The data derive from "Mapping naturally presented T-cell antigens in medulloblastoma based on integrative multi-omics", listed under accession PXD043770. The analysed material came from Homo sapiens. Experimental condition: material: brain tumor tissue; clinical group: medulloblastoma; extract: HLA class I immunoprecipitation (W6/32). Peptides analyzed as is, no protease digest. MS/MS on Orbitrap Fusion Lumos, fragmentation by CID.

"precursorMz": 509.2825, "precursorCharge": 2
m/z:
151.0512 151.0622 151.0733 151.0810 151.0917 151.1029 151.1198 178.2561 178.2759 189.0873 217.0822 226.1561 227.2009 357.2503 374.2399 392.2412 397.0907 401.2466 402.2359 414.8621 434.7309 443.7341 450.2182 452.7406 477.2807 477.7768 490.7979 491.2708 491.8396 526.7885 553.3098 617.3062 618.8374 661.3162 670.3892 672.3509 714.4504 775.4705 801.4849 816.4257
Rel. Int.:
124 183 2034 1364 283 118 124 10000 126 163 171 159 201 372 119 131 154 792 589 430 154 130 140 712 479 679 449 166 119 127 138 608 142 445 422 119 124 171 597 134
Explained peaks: a2 (189.0873) | b2 (217.0822) | y3 (357.2503) | y7-H2O++ (392.2412) | y7++ (401.2466) | b8-H2O++ (434.7309) | b8++ (443.7341) | b6 (661.3162) | y6 (714.4504) | y7 (801.4849)
Match: SESTKQPKL (prob. 90%)
Modified residues: none | Elemental formula: C43H76N12O16 | Matched intensity: 13% | Protein's organism: Homo sapiens | Measured neutral mass: 1016.550 Da | Order taken from the database: S1-E2, T4-Q6, P7-K8